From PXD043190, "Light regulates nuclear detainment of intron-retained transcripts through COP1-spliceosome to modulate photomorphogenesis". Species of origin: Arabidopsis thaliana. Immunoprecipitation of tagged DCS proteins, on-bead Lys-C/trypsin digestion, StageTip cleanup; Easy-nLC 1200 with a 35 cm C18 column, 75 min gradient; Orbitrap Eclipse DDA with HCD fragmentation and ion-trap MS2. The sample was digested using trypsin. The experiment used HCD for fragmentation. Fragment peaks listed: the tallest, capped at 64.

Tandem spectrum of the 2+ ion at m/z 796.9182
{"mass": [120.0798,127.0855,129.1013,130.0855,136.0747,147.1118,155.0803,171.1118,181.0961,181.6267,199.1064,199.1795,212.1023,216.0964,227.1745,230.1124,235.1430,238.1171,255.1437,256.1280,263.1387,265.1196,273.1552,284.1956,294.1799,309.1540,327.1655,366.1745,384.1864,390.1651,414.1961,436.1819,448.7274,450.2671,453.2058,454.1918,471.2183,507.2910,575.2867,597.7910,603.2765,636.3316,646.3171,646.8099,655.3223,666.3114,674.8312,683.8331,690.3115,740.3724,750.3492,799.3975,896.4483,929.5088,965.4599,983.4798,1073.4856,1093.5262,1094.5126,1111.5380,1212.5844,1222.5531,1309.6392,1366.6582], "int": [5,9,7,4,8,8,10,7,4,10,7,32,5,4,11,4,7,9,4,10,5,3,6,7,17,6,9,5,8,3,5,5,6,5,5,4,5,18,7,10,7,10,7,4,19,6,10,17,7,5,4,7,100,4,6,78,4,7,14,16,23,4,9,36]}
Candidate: ILGPTQSPYEGGVFK
Est. probability: 99%
PTMs: none | Molecular formula: C74H113N17O22 | Monoisotopic mass: 1591.8246 Da | Precursor error: -1.7 ppm | Explained intensity: 87% | Bonds covered: 13 of 14 | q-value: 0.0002 | Neutral mass: 1591.822 Da | Specificity: one end was not made by the enzyme | Stretches of unproven order: G12-V13
Annotated peaks: 120.0798 (imm F), 127.0855 (internal-GP-CO), 129.1013 (y1-H2O), 130.0855 (y1-NH3), 136.0747 (imm Y), 147.1118 (y1), 155.0803 (internal-GP), 171.1118 (internal-LG), 181.0961 (internal-PT-H2O), 199.1064 (internal-PT), 199.1795 (a2), 212.1023 (internal-TQ-H2O), 216.0964 (internal-QS), 227.1745 (b2), 230.1124 (internal-TQ), 238.1171 (internal-GPT-H2O), 256.1280 (internal-GPT), 284.1956 (b3), 294.1799 (y2), 309.1540 (internal-PTQ-H2O), 327.1655 (internal-PTQ), 384.1864 (internal-GPTQ), 390.1651 (internal-PYE), 414.1961 (internal-PTQS), 448.7274 (y8++), 450.2671 (y4), 507.2910 (y5), 597.7910 (y11-H2O++), 603.2765 (internal-PYEGGV), 636.3316 (y6), 646.3171 (y12-H2O++), 646.8099 (y12-NH3++), 655.3223 (y12++), 674.8312 (y13-H2O++), 683.8331 (y13++), 740.3724 (y14++), 799.3975 (y7), 896.4483 (y8), 965.4599 (y9-H2O), 983.4798 (y9), 1093.5262 (y10-H2O), 1094.5126 (y10-NH3), 1111.5380 (y10), 1212.5844 (y11), 1309.6392 (y12), 1366.6582 (y13)